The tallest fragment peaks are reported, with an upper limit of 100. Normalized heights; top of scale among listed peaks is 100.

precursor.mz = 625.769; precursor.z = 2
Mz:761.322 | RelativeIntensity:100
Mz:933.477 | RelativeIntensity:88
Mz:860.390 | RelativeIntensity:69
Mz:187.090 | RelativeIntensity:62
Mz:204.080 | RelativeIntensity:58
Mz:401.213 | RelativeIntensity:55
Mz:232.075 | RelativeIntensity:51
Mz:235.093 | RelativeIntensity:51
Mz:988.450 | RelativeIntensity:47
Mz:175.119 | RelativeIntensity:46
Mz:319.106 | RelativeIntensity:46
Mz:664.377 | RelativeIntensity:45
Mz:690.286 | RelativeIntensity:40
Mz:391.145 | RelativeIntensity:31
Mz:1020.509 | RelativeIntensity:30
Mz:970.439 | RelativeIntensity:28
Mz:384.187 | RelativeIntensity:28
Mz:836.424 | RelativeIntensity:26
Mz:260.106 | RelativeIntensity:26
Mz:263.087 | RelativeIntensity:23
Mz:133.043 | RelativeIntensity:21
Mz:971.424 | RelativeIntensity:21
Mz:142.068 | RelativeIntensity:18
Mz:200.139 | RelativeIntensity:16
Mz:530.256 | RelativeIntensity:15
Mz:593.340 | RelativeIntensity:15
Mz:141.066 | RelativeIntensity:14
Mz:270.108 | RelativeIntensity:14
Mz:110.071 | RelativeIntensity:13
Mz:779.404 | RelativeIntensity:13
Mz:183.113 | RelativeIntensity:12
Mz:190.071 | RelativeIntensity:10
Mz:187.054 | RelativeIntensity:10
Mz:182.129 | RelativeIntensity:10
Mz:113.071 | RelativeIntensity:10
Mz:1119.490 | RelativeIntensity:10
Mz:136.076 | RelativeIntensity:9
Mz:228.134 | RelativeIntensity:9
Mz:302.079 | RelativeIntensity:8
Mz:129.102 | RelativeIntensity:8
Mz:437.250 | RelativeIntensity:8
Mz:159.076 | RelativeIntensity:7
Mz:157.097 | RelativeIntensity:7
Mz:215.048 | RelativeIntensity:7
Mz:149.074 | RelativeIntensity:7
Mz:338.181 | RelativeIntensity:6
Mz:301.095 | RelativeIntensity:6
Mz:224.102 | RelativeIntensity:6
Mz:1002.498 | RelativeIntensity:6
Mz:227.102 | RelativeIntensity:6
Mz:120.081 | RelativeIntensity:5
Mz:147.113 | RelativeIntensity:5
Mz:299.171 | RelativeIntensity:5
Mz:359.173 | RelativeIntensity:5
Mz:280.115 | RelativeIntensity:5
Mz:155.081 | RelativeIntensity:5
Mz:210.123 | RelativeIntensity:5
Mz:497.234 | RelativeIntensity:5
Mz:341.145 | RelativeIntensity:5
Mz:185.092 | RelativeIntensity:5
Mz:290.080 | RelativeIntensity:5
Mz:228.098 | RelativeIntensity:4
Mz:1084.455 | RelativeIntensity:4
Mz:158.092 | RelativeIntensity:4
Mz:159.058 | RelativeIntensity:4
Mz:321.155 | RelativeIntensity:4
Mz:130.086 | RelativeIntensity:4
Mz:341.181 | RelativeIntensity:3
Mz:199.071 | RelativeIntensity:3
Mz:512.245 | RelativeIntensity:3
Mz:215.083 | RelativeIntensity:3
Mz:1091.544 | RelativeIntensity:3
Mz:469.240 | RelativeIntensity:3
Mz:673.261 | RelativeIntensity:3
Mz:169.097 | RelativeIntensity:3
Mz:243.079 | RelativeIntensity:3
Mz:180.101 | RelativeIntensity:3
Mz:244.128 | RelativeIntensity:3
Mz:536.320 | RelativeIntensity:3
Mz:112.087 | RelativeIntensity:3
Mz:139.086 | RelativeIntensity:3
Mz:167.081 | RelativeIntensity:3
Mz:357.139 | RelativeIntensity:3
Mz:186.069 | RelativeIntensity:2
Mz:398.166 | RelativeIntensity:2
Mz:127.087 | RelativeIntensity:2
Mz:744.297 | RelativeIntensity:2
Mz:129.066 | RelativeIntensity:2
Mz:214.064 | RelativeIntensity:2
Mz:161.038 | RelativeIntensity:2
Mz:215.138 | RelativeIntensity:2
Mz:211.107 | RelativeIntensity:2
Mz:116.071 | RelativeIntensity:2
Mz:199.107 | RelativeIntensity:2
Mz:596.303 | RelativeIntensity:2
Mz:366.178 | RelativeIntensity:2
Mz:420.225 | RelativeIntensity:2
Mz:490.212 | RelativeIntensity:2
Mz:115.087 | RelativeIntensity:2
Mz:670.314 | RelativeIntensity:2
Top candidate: MMQVAC(cam)EPER
Est. probability: 99%
Alternatives: none close
PTMs: carbamidomethylation on C6
Formula: C49H83N15O17S3
Calculated monoisotopic mass: 1249.5253 Da
Matched intensity: 55%
Termini: one end was not made by the enzyme
Residues the ladder does not order: P8-E9
Marked peaks:
175.12  y1
401.21  y3
530.26  y4
690.29  y5
761.32  y6
860.39  y7
988.45  y8
1119.49  y9
263.09  b2
391.15  b3
490.21  b4
158.09  y1-NH3
384.19  y3-NH3
512.25  y4-H2O
673.26  y5-NH3
744.30  y6-NH3
970.44  y8-H2O
971.42  y8-NH3
235.09  a2
199.11  EP-CO internal
200.14  QV-CO internal
204.08  AC(cam)-CO internal
227.10  EP internal
228.13  QV internal
232.08  AC(cam) internal
260.11  MQ internal
290.08  C(cam)E internal
299.17  QVA internal
359.17  MQV internal
112.09  R-NH3 immonium
133.04  C(cam) immonium

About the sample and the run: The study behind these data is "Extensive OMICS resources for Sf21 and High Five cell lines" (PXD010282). Organisms in this study: Spodoptera frugiperda and Trichoplusia ni. Experimental condition: strain: Sf21; material: cells; extract: tryptic peptides, high pH reversed-phase prefractionated; method: MaxQuant Andromeda peak list, HCD FTMS. The protein sample was treated with trypsin for digestion. Fragment peaks have been charge-reduced to 1+ wherever their charge could be determined.